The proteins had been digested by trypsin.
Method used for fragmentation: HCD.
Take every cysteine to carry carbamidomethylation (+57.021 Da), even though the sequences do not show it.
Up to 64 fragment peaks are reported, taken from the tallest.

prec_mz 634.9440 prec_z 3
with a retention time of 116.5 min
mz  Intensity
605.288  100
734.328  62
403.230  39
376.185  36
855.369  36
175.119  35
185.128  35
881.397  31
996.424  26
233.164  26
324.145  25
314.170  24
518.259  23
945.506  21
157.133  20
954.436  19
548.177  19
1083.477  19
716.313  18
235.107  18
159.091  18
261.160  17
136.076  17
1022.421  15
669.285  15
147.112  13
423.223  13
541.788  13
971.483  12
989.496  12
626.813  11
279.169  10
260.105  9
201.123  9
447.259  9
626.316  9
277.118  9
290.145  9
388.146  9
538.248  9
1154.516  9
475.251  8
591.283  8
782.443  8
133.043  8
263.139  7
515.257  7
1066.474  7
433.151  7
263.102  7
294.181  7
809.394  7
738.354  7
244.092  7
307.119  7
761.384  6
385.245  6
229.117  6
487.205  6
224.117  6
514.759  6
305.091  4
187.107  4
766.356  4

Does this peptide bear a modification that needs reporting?
No.

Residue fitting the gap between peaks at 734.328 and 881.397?
With a residue mass of 147.068, phenylalanine (F) matches the gap of 147.069.

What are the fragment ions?
133.04 is imm. C(cam); 175.12 is y1; 201.12 is internal DL-CO; 229.12 is internal DL; 233.16 is a2; 235.11 is internal FD-CO; 244.09 is internal QD; 260.11 is internal VC; 261.16 is b2; 263.10 is internal FD; 277.12 is internal FE; 290.15 is y2; 305.09 is internal CGS; 376.19 is b3; 388.15 is internal GSQD; 403.23 is y3; 433.15 is internal CGSQ; 447.26 is a4; 475.25 is b4; 518.26 is y4; 605.29 is y5; 716.31 is y6-H2O; 734.33 is y6; 881.40 is y7; 996.42 is y8; 1022.42 is b9

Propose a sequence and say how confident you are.
LFDVCGSQDFESDLDR
Chance of being right: 0.99

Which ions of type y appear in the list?
y1, y2, y3, y4, y5, y6, y7 and y8.

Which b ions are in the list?
b2, b3, b4 and b9.

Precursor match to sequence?
Theoretical m/z 634.9440; mass error 0.0 ppm.

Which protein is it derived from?
DNA repair protein RAD50 (RAD50, Q92878), residues 629 to 644.